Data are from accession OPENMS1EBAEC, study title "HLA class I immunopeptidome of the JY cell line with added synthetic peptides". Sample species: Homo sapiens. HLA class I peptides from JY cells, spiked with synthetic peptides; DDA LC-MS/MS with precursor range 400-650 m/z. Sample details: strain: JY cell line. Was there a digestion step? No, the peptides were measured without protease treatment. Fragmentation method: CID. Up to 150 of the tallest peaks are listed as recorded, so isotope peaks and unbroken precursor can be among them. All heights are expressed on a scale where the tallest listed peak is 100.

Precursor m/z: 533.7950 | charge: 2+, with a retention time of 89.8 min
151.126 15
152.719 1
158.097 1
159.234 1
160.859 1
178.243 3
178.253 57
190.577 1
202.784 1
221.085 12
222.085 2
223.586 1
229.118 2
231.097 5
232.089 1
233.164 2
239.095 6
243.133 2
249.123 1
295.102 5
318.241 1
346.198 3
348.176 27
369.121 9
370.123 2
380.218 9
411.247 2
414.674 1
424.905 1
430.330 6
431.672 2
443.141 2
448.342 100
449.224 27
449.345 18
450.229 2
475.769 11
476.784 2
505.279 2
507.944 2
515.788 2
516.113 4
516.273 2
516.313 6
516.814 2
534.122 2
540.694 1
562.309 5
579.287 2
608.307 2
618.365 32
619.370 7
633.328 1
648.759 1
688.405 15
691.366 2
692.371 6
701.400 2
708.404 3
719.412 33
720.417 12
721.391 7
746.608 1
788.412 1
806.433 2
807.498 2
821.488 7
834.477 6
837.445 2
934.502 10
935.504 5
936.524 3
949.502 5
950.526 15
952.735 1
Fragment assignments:
y3	348.176
y4	449.224
y5	562.309
y7	806.433
b4	505.279
b5	618.365
b6	719.412
b8	949.502
y2-H2O	229.118
y6-H2O	691.366
y7-H2O	788.412
b6-H2O	701.400
a2	233.164
y4 iso1	450.229
b5 iso1	619.370
b6 iso1	720.417
First choice: FLPFLTTEV [firm, 99%]
Elemental formula: C53H79N9O14; Error: +0.7 ppm; Cleavages seen: 5 of 8; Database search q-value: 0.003